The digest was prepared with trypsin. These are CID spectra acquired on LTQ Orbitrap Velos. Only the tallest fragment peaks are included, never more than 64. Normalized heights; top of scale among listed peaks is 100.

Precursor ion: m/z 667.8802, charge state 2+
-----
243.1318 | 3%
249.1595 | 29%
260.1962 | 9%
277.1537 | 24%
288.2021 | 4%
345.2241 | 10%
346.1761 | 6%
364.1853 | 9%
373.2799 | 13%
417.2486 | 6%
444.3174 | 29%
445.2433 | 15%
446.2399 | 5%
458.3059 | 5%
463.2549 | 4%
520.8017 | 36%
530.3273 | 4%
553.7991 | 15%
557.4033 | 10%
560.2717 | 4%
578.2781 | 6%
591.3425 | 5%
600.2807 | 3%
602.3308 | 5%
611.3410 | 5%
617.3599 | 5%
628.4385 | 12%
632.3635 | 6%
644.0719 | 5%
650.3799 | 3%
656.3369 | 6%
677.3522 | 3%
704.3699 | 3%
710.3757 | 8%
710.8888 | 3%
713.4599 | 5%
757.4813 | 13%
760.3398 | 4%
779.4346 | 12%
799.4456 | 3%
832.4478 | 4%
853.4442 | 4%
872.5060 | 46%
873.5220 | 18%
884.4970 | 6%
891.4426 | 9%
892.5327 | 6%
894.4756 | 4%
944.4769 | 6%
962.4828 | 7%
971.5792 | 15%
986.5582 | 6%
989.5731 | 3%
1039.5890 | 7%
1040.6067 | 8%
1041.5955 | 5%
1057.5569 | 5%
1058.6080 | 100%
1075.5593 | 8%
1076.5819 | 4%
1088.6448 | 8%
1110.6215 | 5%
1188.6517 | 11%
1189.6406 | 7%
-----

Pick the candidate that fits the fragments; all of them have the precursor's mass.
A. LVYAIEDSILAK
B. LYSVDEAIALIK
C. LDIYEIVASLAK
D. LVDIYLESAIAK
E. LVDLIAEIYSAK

B = LYSVDEAIALIK.

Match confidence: near certain
Annotated peaks: 249.16 a2+, 260.20 y2+, 277.15 b2+, 346.18 b3-H2O+, 364.19 b3+, 373.28 y3+, 444.32 y4+, 445.24 b4-H2O+, 463.25 b4+, 520.80 y10-H2O++, 557.40 y5+, 560.27 b5-H2O+, 578.28 b5+, 602.33 y11-H2O++, 611.34 y11++, 628.44 y6+, 757.48 y7+, 872.51 y8+, 891.44 b8+, 944.48 b9-H2O+, 962.48 b9+, 971.58 y9+, 1040.61 y10-H2O+, 1057.56 b10-H2O+, 1058.61 y10+, 1075.56 b10+, 1188.65 b11+